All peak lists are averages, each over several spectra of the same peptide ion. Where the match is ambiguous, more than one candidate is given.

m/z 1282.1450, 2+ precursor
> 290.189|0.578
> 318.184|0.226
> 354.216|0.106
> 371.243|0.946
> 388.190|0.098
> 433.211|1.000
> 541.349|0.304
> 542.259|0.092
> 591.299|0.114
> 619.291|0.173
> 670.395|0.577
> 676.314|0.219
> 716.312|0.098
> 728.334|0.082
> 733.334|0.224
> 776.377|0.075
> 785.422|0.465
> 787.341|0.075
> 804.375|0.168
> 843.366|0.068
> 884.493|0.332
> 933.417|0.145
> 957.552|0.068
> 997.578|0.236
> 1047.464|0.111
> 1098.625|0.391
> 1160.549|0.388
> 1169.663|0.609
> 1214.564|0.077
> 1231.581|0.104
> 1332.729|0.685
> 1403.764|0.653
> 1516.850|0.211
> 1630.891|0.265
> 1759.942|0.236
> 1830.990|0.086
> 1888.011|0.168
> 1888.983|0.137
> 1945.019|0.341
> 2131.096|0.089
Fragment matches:
mz,ion
371.243,y3
541.349,y5
670.395,y6
785.422,y7
884.493,y8
997.578,y9
1098.625,y10
1169.663,y11
1332.729,y12
1403.764,y13
1516.850,y14
1630.891,y15
1759.942,y16
1830.990,y17
1888.011,y18
1945.019,y19
2131.096,y20
318.184,b2
433.211,b3
619.291,b4
676.314,b5
733.334,b6
804.375,b7
933.417,b8
1047.464,b9
1160.549,b10
1231.581,b11
354.216,y3-NH3
1214.564,b11-NH3
290.189,a2
591.299,a4
776.377,a7
Sequence: [Carbamidomethyl]-LFDWGGAENLAYATLVDEGIPVR, firm, 99%
PTMs: carbamidomethylation on the N-terminus
Monoisotopic mass: 2562.2755 Da
Backbone bonds with an ion: 18 of 22
From protein: 2-oxoglutarate dehydrogenase E1 component (sucA, P0AFG3)
Protein's organism: Escherichia coli
Stretches of unproven order: L1-F2, G19-I20, P21-R23

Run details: Origin (species): Escherichia coli. The fragments were produced by HCD.